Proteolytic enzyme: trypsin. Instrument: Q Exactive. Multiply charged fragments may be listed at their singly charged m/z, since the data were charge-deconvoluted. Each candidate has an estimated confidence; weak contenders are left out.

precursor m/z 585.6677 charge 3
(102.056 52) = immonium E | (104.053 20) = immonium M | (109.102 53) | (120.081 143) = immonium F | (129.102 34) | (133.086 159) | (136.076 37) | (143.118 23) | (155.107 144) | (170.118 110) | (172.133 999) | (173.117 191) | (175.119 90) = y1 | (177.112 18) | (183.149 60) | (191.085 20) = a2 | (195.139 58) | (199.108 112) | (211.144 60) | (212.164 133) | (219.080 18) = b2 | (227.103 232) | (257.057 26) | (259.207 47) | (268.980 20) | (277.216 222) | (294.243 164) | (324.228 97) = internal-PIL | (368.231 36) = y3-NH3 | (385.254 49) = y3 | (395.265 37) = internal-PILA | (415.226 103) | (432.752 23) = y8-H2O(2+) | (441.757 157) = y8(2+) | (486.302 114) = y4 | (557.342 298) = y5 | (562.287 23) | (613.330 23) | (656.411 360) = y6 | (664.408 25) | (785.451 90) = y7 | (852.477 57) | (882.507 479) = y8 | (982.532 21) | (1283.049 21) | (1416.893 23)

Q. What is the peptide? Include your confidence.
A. MSPILAFLPEVATPLR
Reliability: very strong, 99%
Not ruled out: none found